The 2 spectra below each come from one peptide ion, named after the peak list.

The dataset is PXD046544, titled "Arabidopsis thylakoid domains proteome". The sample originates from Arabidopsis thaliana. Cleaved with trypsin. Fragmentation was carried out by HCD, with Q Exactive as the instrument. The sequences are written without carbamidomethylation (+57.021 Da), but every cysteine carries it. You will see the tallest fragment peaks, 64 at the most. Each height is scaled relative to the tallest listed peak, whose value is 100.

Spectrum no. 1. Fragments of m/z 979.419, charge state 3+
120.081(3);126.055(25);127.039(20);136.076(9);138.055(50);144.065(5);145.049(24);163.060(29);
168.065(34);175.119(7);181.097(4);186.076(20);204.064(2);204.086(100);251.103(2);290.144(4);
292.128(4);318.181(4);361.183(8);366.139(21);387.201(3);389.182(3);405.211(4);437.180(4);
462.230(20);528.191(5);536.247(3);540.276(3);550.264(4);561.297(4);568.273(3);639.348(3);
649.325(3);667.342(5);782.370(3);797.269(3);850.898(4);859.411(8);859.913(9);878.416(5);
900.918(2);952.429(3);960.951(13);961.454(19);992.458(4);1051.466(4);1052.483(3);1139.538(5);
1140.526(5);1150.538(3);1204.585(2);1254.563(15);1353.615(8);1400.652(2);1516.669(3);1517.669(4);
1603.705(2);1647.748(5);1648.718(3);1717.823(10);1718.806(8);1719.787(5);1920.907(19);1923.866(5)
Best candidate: FGLSYVDFNN[Glycan:HexNAc2Hex5]VTADR via the M+2 peak, 90%
Peaks accounted for: [(204.086, "HexNAc oxonium"), (138.055, "HexNAc fragment oxonium"), (168.065, "HexNAc-2H2O oxonium"), (366.139, "HexHexNAc oxonium"), (186.076, "HexNAc-H2O oxonium"), (462.230, "y4"), (961.454, "Y1 2+ iso1"), (1920.907, "Y1"), (960.951, "Y1 2+"), (1717.823, "Y0"), (859.913, "Y0 2+ iso1"), (136.076, "imm Y"), (859.411, "Y0 2+"), (361.183, "y3"), (175.119, "y1"), (144.065, "HexNAc fragment oxonium"), (667.342, "b6"), (528.191, "Hex2HexNAc oxonium"), (318.181, "b3"), (561.297, "y5"), (290.144, "y2"), (405.211, "b4"), (1051.466, "y9"), (550.264, "b5-H2O"), (181.097, "y3 2+"), (782.370, "b7"), (540.276, "a5"), (1150.538, "y10"), (387.201, "b4-H2O"), (649.325, "b6-H2O"), (120.081, "imm F"), (568.273, "b5"), (639.348, "a6"), (251.103, "internal-SY"), (1400.652, "y12")]

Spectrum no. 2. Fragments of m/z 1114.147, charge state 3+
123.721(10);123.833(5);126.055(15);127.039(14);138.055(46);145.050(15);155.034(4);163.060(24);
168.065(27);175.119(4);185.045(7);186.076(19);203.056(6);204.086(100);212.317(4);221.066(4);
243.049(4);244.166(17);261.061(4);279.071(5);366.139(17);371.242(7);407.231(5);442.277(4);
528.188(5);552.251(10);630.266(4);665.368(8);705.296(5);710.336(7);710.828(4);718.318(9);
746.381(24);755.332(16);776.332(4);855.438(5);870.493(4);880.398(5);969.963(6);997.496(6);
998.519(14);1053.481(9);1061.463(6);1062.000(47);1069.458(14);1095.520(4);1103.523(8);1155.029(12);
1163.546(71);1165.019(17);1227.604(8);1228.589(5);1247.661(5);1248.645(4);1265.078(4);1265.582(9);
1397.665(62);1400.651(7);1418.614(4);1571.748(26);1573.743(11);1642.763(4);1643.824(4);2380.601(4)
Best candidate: N[Glycan:HexNAc2Hex5]ATGHAPGPPFNAASYYYPK via the M+1 peak, 90%
Peaks accounted for: [(204.086, "HexNAc oxonium"), (1163.546, "Y1 2+"), (1062.000, "Y0 2+"), (138.055, "HexNAc fragment oxonium"), (168.065, "HexNAc-2H2O oxonium"), (1571.748, "y14"), (186.076, "HexNAc-H2O oxonium"), (244.166, "y2"), (366.139, "HexHexNAc oxonium"), (552.251, "b6"), (1265.582, "Y2 2+ iso1"), (1400.651, "y12-NH3"), (528.188, "Hex2HexNAc oxonium"), (407.231, "y3"), (1265.078, "Y2 2+"), (1642.763, "y15")]